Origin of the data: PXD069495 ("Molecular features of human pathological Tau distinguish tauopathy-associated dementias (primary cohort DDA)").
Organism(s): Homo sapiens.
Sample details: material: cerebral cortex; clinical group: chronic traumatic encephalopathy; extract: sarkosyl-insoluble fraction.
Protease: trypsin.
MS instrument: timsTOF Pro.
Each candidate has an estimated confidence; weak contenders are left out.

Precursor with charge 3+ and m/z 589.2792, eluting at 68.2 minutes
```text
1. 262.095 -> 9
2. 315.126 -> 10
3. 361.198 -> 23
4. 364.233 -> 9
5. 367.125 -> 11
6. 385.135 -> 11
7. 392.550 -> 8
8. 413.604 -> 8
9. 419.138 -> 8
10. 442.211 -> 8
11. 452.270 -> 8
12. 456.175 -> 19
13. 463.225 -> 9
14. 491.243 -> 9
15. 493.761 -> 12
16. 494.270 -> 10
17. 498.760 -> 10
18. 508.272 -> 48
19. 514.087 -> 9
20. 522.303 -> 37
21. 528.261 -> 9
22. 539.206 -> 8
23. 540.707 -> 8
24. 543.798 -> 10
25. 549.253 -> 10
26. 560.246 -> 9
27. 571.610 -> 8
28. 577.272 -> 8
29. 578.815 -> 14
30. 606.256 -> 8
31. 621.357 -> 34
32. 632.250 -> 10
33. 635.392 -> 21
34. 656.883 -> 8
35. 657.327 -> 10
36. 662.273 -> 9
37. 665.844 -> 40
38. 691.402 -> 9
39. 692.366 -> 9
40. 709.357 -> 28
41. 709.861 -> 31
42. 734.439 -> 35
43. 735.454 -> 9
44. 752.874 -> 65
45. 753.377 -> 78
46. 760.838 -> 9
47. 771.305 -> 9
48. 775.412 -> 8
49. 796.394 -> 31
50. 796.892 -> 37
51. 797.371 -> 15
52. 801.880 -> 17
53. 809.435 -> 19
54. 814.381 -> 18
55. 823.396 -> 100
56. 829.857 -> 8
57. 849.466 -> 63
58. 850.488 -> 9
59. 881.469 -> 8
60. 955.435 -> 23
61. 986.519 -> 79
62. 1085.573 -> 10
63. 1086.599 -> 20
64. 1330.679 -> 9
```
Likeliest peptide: C[Propionamide]SSSC[Propionamide]AVHDLIFWR - 0.99
Molecular formula: C77H116N22O22S2 | Precursor error: +4.6 ppm | Peptide ends: one end was not made by the enzyme
Peak annotations: y2 (361.20), y3-17 (491.24), y7^2+ (493.76), y3 (508.27), y9^2+ (578.82), y4 (621.36), y10-17^2+ (657.33), y10^2+ (665.84), y11^2+ (709.36), y11^2+ M+1 (709.86), y5 (734.44), y12^2+ (752.87), y12^2+ M+1 (753.38), y13^2+ (796.39), y13^2+ M+1 (796.89), y6 (849.47), y7 (986.52), y8 (1085.57), y10 (1330.68)